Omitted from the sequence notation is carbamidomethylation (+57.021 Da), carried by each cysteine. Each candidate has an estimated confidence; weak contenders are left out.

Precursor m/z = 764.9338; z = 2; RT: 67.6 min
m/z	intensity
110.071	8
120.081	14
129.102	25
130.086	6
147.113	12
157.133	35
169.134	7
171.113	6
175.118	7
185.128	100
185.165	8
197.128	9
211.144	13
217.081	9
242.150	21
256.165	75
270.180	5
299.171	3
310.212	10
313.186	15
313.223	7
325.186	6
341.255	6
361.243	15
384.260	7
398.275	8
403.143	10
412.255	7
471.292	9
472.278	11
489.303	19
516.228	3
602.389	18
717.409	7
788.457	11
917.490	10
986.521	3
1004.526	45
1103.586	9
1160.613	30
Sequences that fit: {"LAAIVQSIAEAKHR with a sodium ion in place of a proton (+21.982 Da) (unlocalised)": "20%", "AAVALNTSAAAARSVR": "10%"}
Labelled peaks, taking the likeliest candidate:
110.071: imm H
157.133: a2
175.118: y1
185.128: b2
256.165: b3
412.255: int(AIVQ)
1160.613: y10

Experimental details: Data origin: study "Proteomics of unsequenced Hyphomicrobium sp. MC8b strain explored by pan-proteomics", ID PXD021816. Sample organism: Hyphomicrobium sp. MC8b. Conditions of this sample: strain: MC8b; material: cells; medium: mineral minimal medium; time: exponential phase; genome: PRJEB40967. Enzyme: trypsin. Acquisition instrument: Q Exactive HF.